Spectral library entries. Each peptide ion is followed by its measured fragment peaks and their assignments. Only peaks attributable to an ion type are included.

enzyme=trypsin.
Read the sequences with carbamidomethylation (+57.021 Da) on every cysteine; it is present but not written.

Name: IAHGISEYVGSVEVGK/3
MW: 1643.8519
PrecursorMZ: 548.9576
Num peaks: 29
129.1044 43 y1-H2O
147.1174 51 y1
186.1264 28 y2-H2O
204.1366 96 y2
226.1165 54 VGS-H2O internal
244.1317 43 VGS internal
266.1286 61 AHG internal
290.1662 39 b6^2
303.2051 100 y3
304.1779 32 b3-H2O
308.1778 46 HGI internal
322.1931 96 b3
351.2184 42 a4
373.1726 71 GSVE internal
379.2144 79 b4
427.2184 30 b8-H2O^2
432.2506 67 y4
464.3061 43 a5
492.2960 75 b5
531.3090 42 y5
561.3106 35 b6-H2O
577.2699 35 y11^2
579.3206 49 b6
618.3411 42 y6
662.3677 35 y13^2
675.3689 64 y7
690.3535 65 b7-H2O
708.3701 82 b7
871.4175 75 b8
Reliability: very high, 99%

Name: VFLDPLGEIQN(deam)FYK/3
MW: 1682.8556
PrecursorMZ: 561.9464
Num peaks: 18
86.0961 45 immonium L/I
219.1385 53 a2
247.1339 47 b2
278.1170 16 y4-NH3^2
376.1785 26 FLD internal
397.2002 31 PLGE internal
457.2307 47 y3
475.2407 42 b4
555.2348 18 y4-NH3
572.2809 16 y4
572.3172 21 b5
683.2998 55 y5-NH3
700.3385 71 y5
742.4056 47 b7
813.4028 26 y6
871.4430 100 b8
981.4564 23 y8-H2O
999.4795 37 y8
Reliability: very high, 98%

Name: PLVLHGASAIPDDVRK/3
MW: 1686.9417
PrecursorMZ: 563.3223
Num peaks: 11
211.1484 100 b2
309.1949 53 b6^2
379.2252 39 b8-H2O^2
402.2858 91 y3
517.3068 55 y4
632.3235 53 y5
688.4140 38 b7
729.4051 45 y6
757.4403 70 b8-H2O
828.4620 45 b9-H2O
846.4742 45 b9
Reliability: very high, 99%